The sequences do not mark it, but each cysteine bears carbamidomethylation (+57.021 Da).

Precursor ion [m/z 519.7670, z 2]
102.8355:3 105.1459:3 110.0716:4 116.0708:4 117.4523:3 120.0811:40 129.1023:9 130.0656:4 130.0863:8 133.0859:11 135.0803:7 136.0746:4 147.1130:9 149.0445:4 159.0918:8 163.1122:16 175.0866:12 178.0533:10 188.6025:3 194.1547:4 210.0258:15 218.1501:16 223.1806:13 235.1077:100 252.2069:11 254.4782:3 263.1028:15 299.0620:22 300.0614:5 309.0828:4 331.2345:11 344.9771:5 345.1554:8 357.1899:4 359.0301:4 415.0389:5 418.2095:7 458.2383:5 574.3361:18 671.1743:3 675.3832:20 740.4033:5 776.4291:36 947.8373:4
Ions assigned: 147.11 (y1) | 218.15 (y2) | 331.23 (y3) | 574.34 (y5) | 675.38 (y6) | 776.43 (y7) | 263.10 (b2) | 129.10 (y1-H2O) | 130.09 (y1-NH3) | 235.11 (a2) | 345.16 (int. TGW) | 357.19 (int. GWL) | 458.24 (int. TGWL) | 120.08 (imm(F)) | 159.09 (imm(W))
Match: DFTTGWLAK (almost certain, 99%)
Elemental formula: C49H71N11O14
Backbone bonds with an ion: 6 of 8
Stretches of unproven order: D1-F2, G5-W6

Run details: The proteins had been digested by trypsin. Precursors were fragmented using HCD; instrument: Q Exactive.